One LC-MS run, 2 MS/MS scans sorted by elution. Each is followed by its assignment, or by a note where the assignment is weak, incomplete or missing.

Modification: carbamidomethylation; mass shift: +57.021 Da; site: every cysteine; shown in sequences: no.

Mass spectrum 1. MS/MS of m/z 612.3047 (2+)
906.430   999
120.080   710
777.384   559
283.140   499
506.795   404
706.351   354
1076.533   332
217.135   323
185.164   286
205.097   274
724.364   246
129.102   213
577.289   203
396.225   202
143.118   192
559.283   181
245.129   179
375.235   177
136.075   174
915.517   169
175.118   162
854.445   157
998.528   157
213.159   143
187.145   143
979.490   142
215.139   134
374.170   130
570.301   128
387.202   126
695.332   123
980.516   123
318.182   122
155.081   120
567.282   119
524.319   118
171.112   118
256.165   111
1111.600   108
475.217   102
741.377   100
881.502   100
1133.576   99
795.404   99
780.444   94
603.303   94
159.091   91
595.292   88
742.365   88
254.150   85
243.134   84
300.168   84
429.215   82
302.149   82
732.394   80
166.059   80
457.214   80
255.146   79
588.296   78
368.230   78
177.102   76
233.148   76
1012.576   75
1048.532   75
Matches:
1. FGLEAFSD(-18.01)SLR (70%)
2. FGLEAFS(-18.01)DSLR (20%)
Same sequence; the site is what is uncertain.
Protein: Retinol dehydrogenase 5 (RDH5, Q92781)
Location: 180-190
Protein's organism: Homo sapiens
Explained peaks under the best match:
F immonium: 120.08
y1: 175.12
a2: 177.10
b2: 205.10
b3-H2O: 300.17
b3: 318.18
y3: 375.24
b4-H2O: 429.22
y5: 559.28
precursor-H2O^2: 603.30
y6: 706.35
y7: 777.38
y8: 906.43
y10: 1076.53

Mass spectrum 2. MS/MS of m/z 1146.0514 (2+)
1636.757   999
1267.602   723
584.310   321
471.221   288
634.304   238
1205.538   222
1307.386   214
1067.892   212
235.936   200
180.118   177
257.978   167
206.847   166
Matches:
1. DLQNLAPGTNPPFMTFDGEVK (60%)
Explained peaks:
b4: 471.22
b5: 584.31
y11^2: 634.30
y11: 1267.60
y15: 1636.76

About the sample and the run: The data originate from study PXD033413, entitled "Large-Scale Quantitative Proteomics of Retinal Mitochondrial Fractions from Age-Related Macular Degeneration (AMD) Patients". The sample material stems from Homo sapiens. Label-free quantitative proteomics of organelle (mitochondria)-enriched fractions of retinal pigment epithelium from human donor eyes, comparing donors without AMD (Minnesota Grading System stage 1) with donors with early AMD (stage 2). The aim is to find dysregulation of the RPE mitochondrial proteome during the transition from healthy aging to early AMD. Sample details: material: retinal pigment epithelium, organelle-enriched fraction; clinical group: no AMD (Minnesota Grading System stage 1). The enzyme used for digestion was trypsin. Instrument = Orbitrap Fusion Lumos.